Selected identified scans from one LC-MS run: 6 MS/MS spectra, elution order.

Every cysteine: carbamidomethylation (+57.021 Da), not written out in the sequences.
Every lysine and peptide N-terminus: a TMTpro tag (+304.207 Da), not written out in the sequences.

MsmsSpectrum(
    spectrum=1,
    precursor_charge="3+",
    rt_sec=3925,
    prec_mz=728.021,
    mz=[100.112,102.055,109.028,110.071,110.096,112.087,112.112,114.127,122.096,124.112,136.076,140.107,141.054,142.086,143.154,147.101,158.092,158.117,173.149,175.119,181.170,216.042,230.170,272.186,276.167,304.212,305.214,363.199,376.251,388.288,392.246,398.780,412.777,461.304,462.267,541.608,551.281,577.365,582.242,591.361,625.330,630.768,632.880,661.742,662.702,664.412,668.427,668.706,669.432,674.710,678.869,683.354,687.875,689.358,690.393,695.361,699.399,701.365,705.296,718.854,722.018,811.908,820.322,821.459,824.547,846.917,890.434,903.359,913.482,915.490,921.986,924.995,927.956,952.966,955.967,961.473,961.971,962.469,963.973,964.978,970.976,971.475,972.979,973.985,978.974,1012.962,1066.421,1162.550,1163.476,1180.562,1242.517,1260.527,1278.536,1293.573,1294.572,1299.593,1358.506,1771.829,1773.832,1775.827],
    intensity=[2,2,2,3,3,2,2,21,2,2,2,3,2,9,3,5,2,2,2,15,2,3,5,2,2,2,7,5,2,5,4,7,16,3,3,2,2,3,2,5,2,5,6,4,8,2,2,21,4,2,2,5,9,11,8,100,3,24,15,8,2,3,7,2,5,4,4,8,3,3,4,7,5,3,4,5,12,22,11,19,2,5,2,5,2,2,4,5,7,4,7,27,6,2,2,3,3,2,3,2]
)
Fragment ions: 112.09 imm R-17 | 136.08 imm Y | 158.09 y1-17 | 175.12 y1 | 216.04 imm Y(ph) | 276.17 y2 | 305.21 intact tag | 363.20 y3 | 392.25 b1 | 412.78 b2^2 | 461.30 b3^2 | 462.27 y4 | 582.24 y9-98^2 | 591.36 b5^2 | 630.77 y10-98^2 | 632.88 b6-98^2 | 690.39 b7-98^2 | 695.36 precursor-98^3 | 705.30 y5 | 722.02 precursor-18^3 | 811.91 b8-98^2 | 820.32 y6 | 824.55 b2 | 846.92 y11-98^2 | 903.36 y7-98 | 1066.42 y8-98 | 1163.48 y9-98 | 1260.53 y10-98 | 1358.51 y10
Leading candidate: SKPPYT[Phospho]DY[Phospho]VSTR
Confidence: secure, 99%
Modifications: phosphorylation on T6 and phosphorylation on Y8 | Elemental formula: C79[13C]14H148N18[15N]4O33P2 | Intensity explained: 43% | Organism: Homo sapiens | Neutral mass: 2181.041 Da

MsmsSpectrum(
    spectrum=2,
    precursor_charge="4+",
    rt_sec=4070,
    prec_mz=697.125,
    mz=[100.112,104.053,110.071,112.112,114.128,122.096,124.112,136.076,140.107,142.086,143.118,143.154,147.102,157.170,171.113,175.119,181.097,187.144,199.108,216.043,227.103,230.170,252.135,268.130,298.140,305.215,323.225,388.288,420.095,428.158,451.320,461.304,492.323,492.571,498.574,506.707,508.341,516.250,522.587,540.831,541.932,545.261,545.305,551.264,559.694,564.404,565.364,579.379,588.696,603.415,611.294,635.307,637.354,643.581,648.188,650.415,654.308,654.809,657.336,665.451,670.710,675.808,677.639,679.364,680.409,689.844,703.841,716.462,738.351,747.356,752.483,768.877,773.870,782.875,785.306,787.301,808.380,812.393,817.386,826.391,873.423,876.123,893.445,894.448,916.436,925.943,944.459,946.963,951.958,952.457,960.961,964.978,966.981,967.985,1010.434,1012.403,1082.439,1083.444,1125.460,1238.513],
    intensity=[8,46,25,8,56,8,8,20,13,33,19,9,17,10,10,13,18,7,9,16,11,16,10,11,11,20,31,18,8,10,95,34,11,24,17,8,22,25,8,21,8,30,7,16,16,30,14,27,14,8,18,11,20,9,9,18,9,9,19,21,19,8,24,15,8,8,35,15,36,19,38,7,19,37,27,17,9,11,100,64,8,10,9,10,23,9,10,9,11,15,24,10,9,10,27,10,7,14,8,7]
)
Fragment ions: 136.08 imm Y | 216.04 imm Y(ph) | 305.22 intact tag | 451.32 y1 | 498.57 b10^3 | 551.26 b12^3 | 564.40 y2 | 654.31 b8^2 | 654.81 b8^2+i | 665.45 y3 | 703.84 b9^2 | 738.35 b10-18^2 | 747.36 b10^2 | 752.48 y4 | 773.87 b11-18^2 | 782.88 b11^2 | 817.39 b12-18^2 | 826.39 b12^2 | 916.44 b14-18^2 | 951.96 b15-18^2 | 952.46 b15-18^2+i | 960.96 b15^2
Leading candidate: RSGRDY[Phospho]STVSASPTALSTLK
Confidence: secure, 99%
Modifications: phosphorylation on Y6 | Elemental formula: C104[13C]14H200N29[15N]4O41P | Intensity explained: 37% | Organism: Homo sapiens | Neutral mass: 2784.471 Da

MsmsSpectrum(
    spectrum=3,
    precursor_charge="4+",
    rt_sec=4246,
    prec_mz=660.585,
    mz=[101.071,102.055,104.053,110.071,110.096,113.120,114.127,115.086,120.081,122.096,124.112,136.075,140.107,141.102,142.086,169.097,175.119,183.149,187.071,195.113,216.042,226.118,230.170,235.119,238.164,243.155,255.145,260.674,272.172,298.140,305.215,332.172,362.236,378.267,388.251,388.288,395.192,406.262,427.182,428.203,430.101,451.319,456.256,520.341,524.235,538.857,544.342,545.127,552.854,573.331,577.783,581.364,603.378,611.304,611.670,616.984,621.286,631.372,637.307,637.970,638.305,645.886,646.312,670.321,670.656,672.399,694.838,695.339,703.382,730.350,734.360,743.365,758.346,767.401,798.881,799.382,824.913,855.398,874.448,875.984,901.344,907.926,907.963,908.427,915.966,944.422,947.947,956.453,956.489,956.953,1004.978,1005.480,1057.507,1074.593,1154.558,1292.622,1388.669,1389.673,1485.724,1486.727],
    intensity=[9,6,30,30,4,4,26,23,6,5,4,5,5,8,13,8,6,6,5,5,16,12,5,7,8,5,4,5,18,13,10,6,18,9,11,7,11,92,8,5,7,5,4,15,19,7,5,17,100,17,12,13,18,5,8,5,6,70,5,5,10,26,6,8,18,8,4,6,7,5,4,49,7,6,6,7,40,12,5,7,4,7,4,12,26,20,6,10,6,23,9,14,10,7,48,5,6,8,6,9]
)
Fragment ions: 101.07 imm Q | 102.06 imm E | 110.07 imm H | 136.08 imm Y | 175.12 y1 | 216.04 imm Y(ph) | 255.15 y2-17 | 272.17 y2 | 298.14 int. PAE | 305.22 intact tag | 332.17 int. PPH | 378.27 a1 | 395.19 int. PPAE | 406.26 b1 | 427.18 int. PAEE | 524.24 int. PPAEE | 577.78 y9^2 | 603.38 a3 | 621.29 int. PPAEEP | 631.37 b3 | 637.31 y10-18^2 | 637.97 y16^3 | 638.31 y16^3+i | 646.31 y10^2 | 670.32 y17^3 | 670.66 y17^3+i | 694.84 y11^2 | 695.34 y11^2+i | 734.36 y12-18^2 | 743.37 y12^2 | 798.88 y13-18^2 | 799.38 y13-18^2+i | 907.93 y15^2 | 908.43 y15^2+i | 944.42 y7 | 947.95 y16-17^2 | 956.45 y16^2 | 1004.98 y17^2 | 1005.48 y17^2+i | 1057.51 y8 | 1154.56 y9 | 1388.67 y11 | 1389.67 y11+i | 1485.72 y12 | 1486.73 y12+i
Leading candidate: TPQPPAEEPPHPLTY[Phospho]SQLPR
Confidence: secure, 99%
Modifications: phosphorylation on Y15 | Elemental formula: C110[13C]7H181N28[15N]2O37P | Intensity explained: 51% | Organism: Homo sapiens | Neutral mass: 2638.311 Da

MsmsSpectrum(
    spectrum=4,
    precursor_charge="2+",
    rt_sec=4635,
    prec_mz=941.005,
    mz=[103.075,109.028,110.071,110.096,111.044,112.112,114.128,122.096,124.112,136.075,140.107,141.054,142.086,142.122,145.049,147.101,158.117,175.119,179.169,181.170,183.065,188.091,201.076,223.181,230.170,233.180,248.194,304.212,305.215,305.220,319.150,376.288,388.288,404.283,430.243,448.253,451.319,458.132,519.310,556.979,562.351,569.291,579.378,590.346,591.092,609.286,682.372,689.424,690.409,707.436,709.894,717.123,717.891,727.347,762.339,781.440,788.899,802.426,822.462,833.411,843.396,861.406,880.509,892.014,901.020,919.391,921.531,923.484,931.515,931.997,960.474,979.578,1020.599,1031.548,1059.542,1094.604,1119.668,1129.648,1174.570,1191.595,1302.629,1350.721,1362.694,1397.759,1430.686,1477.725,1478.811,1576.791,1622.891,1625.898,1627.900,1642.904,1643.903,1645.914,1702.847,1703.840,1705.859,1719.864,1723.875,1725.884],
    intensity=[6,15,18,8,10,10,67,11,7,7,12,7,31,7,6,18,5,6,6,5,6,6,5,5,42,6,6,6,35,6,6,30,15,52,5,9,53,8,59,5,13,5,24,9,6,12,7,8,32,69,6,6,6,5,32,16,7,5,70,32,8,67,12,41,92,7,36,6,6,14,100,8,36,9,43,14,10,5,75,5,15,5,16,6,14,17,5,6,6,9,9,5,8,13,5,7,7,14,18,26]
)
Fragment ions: 136.08 imm Y | 305.22 intact tag | 376.29 a1 | 404.28 b1 | 451.32 y1 | 458.13 int. DY[Phospho]V | 519.31 b2 | 562.35 y2-17 | 579.38 y2 | 689.42 y3-18 | 690.41 y3-17 | 707.44 y3 | 762.34 b3 | 822.46 y4 | 833.41 a4 | 843.40 b4-18 | 861.41 b4 | 892.01 precursor-98^2 | 921.53 y5 | 932.00 precursor-18^2 | 960.47 b5 | 1020.60 y6 | 1031.55 a6 | 1059.54 b6 | 1119.67 y7 | 1174.57 b7 | 1302.63 b8 | 1362.69 y8 | 1430.69 b9 | 1477.73 y9
Leading candidate: VDY[Phospho]VVVDQQK
Confidence: secure, 99%
Modifications: phosphorylation on Y3 | Elemental formula: C69[13C]14H136N15[15N]4O27P | Intensity explained: 57% | Organism: Homo sapiens | Neutral mass: 1879.995 Da

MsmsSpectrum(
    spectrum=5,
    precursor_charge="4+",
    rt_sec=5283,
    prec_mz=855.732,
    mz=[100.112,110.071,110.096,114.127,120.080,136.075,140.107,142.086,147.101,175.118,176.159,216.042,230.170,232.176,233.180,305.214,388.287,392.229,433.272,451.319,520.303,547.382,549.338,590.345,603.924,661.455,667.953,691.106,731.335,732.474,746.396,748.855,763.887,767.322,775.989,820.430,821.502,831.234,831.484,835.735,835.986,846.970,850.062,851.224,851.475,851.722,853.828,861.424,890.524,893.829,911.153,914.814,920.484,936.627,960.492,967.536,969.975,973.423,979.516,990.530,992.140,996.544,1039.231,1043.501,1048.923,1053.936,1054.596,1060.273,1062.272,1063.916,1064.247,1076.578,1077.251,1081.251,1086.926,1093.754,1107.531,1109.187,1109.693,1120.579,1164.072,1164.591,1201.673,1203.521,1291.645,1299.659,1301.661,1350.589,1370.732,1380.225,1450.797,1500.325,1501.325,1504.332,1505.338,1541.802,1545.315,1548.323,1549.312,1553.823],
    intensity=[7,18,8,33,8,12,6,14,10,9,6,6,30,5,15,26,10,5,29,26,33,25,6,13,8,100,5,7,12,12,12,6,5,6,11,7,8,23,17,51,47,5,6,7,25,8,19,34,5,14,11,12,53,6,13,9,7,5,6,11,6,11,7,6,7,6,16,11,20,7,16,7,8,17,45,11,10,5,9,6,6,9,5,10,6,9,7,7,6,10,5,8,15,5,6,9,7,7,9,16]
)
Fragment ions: 120.08 imm F | 136.08 imm Y | 216.04 imm Y(ph) | 305.21 intact tag | 433.27 b1 | 451.32 y1 | 520.30 b2 | 547.38 y4^2 | 603.92 y5^2 | 661.46 y3 | 667.95 y6^2 | 732.47 y7^2 | 746.40 b4 | 775.99 y8^2 | 831.23 precursor-98^4 | 831.48 precursor-98^4+i | 851.22 precursor-18^4 | 851.48 precursor-17^4 | 851.72 precursor-17^4+i | 853.83 y13^3 | 861.42 b5 | 920.48 b15^3 | 960.49 b6 | 967.54 y16^3 | 969.98 b11-18^2 | 990.53 b17^3 | 992.14 y9^2 | 996.54 y17^3 | 1043.50 b12^2 | 1093.75 y4 | 1107.53 b13^2 | 1109.19 y11^2 | 1109.69 y11^2+i | 1164.07 b14^2 | 1203.52 b7 | 1350.59 b8 | 1380.23 b15^2 | 1450.80 y16^2
Leading candidate: QSPEDVY[Phospho]FSKSEQLKPLK
Confidence: secure, 99%
Modifications: phosphorylation on Y7 | Elemental formula: C128[13C]28H252N27[15N]8O46P | Intensity explained: 47% | Organism: Homo sapiens | Neutral mass: 3418.899 Da

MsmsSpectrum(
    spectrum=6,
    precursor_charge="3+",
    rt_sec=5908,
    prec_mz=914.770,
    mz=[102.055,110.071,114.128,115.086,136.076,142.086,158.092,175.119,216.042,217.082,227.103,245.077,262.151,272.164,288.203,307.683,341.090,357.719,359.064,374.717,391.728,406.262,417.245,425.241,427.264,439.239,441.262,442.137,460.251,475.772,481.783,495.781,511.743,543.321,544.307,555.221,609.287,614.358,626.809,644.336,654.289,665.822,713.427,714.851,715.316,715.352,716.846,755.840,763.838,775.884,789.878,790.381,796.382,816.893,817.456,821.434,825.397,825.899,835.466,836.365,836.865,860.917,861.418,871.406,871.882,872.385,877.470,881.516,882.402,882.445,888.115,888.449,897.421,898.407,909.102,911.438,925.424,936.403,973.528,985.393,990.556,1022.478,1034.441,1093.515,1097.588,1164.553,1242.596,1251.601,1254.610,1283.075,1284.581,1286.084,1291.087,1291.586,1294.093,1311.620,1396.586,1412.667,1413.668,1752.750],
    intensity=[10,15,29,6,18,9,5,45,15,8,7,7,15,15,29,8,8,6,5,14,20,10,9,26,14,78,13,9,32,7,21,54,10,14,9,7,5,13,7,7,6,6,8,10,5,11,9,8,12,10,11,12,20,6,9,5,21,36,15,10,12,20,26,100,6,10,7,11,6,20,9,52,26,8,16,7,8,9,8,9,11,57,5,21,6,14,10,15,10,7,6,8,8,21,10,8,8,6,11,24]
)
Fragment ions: 102.06 imm E | 136.08 imm Y | 158.09 y1-17 | 175.12 y1 | 216.04 imm Y(ph) | 288.20 y2 | 374.72 b4^2 | 417.25 y3 | 439.24 b5^2 | 442.14 int. PY[Phospho]T | 495.78 b6^2 | 511.74 y8^2 | 544.31 b7^2 | 555.22 int. LPY[Phospho]T | 665.82 b8^2 | 789.88 b10^2 | 790.38 b10^2+i | 796.38 y6 | 825.40 b11^2 | 825.90 b11^2+i | 860.92 b12^2 | 861.42 b12^2+i | 877.47 b5 | 909.10 precursor-17^3 | 925.42 y7 | 973.53 b6-17 | 990.56 b6 | 1022.48 y8 | 1093.52 y9 | 1164.55 y10 | 1311.62 y11 | 1412.67 y12 | 1413.67 b9-18 | 1752.75 y14
Leading candidate: ATRDELPY[Phospho]TFAAPESYEELR
Confidence: secure, 99%
Modifications: phosphorylation on Y8 | Elemental formula: C113[13C]7H182N27[15N]2O42P | Intensity explained: 43% | Organism: Homo sapiens | Neutral mass: 2741.288 Da

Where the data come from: The sample was sourced from Homo sapiens. Sample conditions: strain: Panc 04.03; material: pancreatic cancer cells. Digestion enzyme: trypsin. Setup: Orbitrap Exploris 480, HCD.